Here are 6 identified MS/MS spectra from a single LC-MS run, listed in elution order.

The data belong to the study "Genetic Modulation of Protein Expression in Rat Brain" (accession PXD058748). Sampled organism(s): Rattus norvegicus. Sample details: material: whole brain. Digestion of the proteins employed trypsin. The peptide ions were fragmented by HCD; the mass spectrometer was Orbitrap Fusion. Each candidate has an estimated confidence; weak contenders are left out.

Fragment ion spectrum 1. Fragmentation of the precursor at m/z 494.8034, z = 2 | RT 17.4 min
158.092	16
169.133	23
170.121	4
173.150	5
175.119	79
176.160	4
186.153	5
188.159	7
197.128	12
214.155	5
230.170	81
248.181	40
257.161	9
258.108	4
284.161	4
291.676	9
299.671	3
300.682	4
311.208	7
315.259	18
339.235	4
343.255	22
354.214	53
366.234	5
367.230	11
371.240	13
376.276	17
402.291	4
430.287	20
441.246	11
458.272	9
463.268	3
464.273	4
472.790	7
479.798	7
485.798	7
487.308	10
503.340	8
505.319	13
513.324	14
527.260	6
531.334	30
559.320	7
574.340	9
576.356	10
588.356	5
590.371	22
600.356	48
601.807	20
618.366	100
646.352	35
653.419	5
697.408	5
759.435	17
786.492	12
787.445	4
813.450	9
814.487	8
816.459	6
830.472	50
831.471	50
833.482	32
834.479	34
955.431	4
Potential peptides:
- [TMT6plex]-LSTSPVR | 99%
Peak annotations: y1 = 175.119, y3 = 371.240, y4 = 458.272, y5 = 559.320, y6 = 646.352, b1 = 343.255, b2 = 430.287, b3 = 531.334, b4 = 618.366, b6 = 814.487, y1-NH3 = 158.092, y2-NH3 = 257.161, y3-NH3 = 354.214, y4-NH3 = 441.246, b3-H2O = 513.324, b4-H2O = 600.356, b5-H2O = 697.408, a1 = 315.259, a2 = 402.291, a3 = 503.340, a4 = 590.371, a6 = 786.492, parent-H2O++ = 485.798, PV-CO internal = 169.133, PV internal = 197.128, SPV internal = 284.161, tag ion = 230.170

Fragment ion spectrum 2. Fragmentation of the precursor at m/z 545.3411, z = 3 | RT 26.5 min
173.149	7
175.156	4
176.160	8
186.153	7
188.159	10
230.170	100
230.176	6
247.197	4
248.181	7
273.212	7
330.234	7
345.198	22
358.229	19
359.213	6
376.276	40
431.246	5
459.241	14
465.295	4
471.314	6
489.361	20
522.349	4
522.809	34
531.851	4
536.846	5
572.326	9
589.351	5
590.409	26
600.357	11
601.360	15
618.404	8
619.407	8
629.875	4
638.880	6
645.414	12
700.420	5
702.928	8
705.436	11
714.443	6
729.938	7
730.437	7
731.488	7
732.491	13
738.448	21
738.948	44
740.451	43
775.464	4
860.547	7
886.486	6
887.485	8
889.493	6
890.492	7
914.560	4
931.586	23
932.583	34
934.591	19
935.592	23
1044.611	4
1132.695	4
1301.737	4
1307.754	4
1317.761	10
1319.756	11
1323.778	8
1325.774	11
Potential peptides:
- [TMT6plex]-DNLK[TMT6plex]DTLK[TMT6plex] | 99%
Peak annotations: y1 = 376.276, y2 = 489.361, y3 = 590.409, y4 = 705.436, y5++ = 531.851, y7++ = 645.414, b1 = 345.198, b2 = 459.241, b3 = 572.326, b4++ = 465.295, b5 = 1044.611, b5++ = 522.809, b7++ = 629.875, a2 = 431.246, NLK[TMT6plex]D internal = 700.420, tag ion = 230.170

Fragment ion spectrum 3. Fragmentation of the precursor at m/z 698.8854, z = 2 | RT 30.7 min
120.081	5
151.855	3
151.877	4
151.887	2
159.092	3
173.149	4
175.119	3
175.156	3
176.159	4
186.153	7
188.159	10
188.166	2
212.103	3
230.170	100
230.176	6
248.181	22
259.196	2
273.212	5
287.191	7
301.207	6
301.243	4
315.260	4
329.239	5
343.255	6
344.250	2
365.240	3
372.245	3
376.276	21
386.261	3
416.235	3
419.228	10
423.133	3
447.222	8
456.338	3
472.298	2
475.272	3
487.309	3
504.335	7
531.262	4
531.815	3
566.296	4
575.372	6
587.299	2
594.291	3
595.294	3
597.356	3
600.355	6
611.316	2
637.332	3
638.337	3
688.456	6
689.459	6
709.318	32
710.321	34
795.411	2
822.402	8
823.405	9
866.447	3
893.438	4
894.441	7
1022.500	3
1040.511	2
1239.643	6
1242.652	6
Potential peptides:
- [TMT6plex]-GC[Carbamidomethyl]FDLAQK[TMT6plex] | 99%
Peak annotations: y1 = 376.276, y2 = 504.335, y3 = 575.372, y4 = 688.456, b1 = 287.191, b2 = 447.222, b3 = 594.291, b4 = 709.318, b5 = 822.402, b6 = 893.438, y2-NH3 = 487.309, a1 = 259.196, a2 = 419.228, a3 = 566.296, C[Carbamidomethyl]FD internal = 423.133, immonium F = 120.081, tag ion = 230.170

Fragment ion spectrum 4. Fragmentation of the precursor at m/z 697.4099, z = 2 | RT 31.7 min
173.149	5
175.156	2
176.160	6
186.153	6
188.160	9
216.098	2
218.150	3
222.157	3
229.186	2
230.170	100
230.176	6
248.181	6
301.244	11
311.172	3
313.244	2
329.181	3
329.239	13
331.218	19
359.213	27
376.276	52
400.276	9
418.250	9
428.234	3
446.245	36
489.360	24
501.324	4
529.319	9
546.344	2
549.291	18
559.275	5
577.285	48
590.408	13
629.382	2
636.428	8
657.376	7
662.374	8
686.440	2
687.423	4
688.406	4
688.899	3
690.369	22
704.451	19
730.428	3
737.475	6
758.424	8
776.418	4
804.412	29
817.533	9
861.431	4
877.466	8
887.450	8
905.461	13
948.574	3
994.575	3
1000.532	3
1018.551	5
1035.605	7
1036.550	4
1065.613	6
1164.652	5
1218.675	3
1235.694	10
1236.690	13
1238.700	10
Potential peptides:
- [TMT6plex]-ESMINTIK[TMT6plex] | 99%
Peak annotations: y1 = 376.276, y2 = 489.360, y3 = 590.408, y4 = 704.451, y5 = 817.533, y6 = 948.574, y7 = 1035.605, b1 = 359.213, b2 = 446.245, b3 = 577.285, b4 = 690.369, b5 = 804.412, b6 = 905.461, b7 = 1018.551, y4-H2O = 686.440, y4-NH3 = 687.423, b2-H2O = 428.234, b3-H2O = 559.275, b6-H2O = 887.450, b7-H2O = 1000.532, a1 = 331.218, a2 = 418.250, a3 = 549.291, a4 = 662.374, a5 = 776.418, a6 = 877.466, parent-H2O++ = 688.406, parent-NH3++ = 688.899, NT internal = 216.098, INT-H2O internal = 311.172, INT internal = 329.181, tag ion = 230.170
Looks chimeric with: [TMT6plex]-VAEQTFIK[TMT6plex], 2+, precursor 697.43. Ions: b2 = 400.276, b3 = 529.319, y3 = 636.428, b4 = 657.376, y4 = 737.475, b5 = 758.424, y6 = 994.575, y7 = 1065.613

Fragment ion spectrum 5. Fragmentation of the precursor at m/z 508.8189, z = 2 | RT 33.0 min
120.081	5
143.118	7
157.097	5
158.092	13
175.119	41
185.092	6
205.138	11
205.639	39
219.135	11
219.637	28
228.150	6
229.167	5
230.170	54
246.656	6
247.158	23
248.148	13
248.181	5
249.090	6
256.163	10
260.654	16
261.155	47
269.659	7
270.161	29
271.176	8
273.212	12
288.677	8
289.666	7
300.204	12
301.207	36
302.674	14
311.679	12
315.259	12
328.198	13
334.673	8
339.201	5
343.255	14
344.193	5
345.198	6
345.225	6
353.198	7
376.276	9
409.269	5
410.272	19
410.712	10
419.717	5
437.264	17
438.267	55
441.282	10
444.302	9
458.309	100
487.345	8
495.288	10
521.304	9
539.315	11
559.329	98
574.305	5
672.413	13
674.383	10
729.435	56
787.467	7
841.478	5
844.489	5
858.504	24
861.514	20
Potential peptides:
- [TMT6plex]-LTDIGIR | 90%
- [TMT6plex]-ITDIGIR | 5%
These differ only by I and L, which have the same mass.
Peak annotations, assuming the first: y1 = 175.119, y3 = 345.225, y4 = 458.309, y6 = 674.383, b1 = 343.255, b2 = 444.302, b3 = 559.329, b4 = 672.413, b5 = 729.435, y1-NH3 = 158.092, y2-NH3 = 271.176, y3-NH3 = 328.198, y4-NH3 = 441.282, a1 = 315.259, tag ion = 230.170

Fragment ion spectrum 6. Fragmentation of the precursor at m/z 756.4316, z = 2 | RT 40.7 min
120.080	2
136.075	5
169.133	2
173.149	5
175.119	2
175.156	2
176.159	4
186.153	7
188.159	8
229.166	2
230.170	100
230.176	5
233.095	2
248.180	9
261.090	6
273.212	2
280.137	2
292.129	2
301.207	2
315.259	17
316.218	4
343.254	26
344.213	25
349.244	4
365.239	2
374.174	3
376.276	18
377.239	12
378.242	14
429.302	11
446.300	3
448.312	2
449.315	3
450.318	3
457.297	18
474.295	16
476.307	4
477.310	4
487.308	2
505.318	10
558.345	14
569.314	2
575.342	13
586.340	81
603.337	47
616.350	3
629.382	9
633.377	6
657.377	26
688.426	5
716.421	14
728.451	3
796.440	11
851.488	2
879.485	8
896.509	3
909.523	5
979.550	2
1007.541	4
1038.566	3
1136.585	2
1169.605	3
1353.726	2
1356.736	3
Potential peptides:
- [TMT6plex]-LMEIYQEK[TMT6plex] | 99%
Peak annotations: y1 = 376.276, y2 = 505.318, y3 = 633.377, y4 = 796.440, y5 = 909.523, y6 = 1038.566, y7 = 1169.605, b1 = 343.254, b2 = 474.295, b3 = 603.337, b4 = 716.421, b5 = 879.485, b6 = 1007.541, b7 = 1136.585, y2-H2O = 487.308, y3-NH3 = 616.350, a1 = 315.259, a2 = 446.300, a3 = 575.342, a4 = 688.426, a5 = 851.488, a6 = 979.550, MEI internal = 374.174, immonium Y = 136.075, tag ion = 230.170